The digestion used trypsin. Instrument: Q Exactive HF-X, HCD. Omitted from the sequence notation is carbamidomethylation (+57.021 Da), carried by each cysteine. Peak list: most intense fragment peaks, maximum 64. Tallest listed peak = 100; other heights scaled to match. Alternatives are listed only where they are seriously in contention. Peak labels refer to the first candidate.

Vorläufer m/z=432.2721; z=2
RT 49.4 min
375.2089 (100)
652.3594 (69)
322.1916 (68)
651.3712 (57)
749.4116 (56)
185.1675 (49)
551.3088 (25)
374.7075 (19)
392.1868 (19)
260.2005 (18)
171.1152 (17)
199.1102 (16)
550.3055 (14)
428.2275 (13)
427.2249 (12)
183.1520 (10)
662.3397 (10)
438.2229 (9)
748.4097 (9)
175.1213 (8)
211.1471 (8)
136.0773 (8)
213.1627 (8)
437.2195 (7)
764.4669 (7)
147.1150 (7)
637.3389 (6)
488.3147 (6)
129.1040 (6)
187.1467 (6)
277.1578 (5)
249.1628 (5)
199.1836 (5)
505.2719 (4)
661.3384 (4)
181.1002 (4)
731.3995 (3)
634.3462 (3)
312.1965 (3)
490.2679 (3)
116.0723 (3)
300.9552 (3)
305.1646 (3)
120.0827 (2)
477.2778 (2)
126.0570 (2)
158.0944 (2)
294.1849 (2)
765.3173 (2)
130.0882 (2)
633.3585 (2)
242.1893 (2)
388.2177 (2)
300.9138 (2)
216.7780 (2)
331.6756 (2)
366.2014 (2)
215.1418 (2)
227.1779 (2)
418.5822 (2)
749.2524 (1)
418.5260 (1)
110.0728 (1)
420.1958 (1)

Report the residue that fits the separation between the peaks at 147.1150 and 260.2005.
The difference is 113.0855, which corresponds to leucine or isoleucine (L/I), residue mass 113.0841.

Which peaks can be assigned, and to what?
147.1150: y(1), 260.2005: y(2), 488.3147: y(4), 764.4669: y(6), 213.1627: b(2), 129.1040: y(1)-H2O, 130.0882: y(1)-NH3, 242.1893: y(2)-H2O, 185.1675: a(2), 392.1868: int(YLD), 505.2719: int(IYLD), 136.0773: imm. Y

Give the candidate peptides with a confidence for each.
1. VIYLDLK (prob. 95%)
Likely co-fragmented peptide: IPTLDFR/2 at m/z 431.25, with 175.1213: y(1), 211.1471: b(2), 312.1965: b(3), 322.1916: y(2), 437.2195: y(3), 550.3055: y(4), 748.4097: y(6)